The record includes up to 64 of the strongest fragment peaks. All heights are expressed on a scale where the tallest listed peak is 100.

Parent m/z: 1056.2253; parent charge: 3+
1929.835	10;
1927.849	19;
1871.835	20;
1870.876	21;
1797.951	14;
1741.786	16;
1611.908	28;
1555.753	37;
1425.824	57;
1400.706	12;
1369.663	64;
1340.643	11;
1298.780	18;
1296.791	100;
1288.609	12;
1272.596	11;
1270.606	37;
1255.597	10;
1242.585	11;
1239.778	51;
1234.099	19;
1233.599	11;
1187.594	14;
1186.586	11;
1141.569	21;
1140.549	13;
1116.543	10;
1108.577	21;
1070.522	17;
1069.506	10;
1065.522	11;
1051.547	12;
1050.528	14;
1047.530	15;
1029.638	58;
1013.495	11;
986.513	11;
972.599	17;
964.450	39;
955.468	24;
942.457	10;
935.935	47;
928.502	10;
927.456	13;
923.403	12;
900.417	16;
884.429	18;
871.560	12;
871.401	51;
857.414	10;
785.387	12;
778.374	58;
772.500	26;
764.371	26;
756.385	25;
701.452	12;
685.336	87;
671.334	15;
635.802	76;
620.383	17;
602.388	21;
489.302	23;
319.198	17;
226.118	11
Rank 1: IGFSEGRHAWEVWWEGPLGTVAVIGIATK - 0.99
Calculated mass: 3165.6400 Da
Error: +4.4 ppm
Explained intensity: 71%
Bond coverage: 17 of 28
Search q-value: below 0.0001
Protein's organism: Mus musculus
Measured neutral mass: 3165.654 Da
Stretches of unproven order: I1-H8, P17-L18, G25-I26, A27-K29
Identified fragments: 319.198 (y3); 489.302 (y5); 602.388 (y6); 620.383 (y13^2); 635.802 (b11^2); 685.336 (b12^2); 701.452 (y7); 772.500 (y8); 778.374 (b13^2); 871.401 (b14^2); 871.560 (y9); 884.429 (b8); 935.935 (b15^2); 955.468 (b9); 964.450 (b16^2); 972.599 (y10); 1029.638 (y11); 1050.528 (p-NH3^3); 1069.506 (b18^2); 1141.569 (b10); 1233.599 (b22^2); 1234.099 (b22^2 13C); 1239.778 (y13); 1270.606 (b11); 1296.791 (y14); 1369.663 (b12); 1425.824 (y15); 1555.753 (b13); 1611.908 (y16); 1870.876 (b15); 1927.849 (b16)

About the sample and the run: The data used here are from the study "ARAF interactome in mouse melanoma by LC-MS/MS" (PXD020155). This one is from Mus musculus. Cleavage enzyme: trypsin. Instrument and fragmentation method: Q Exactive HF-X, HCD.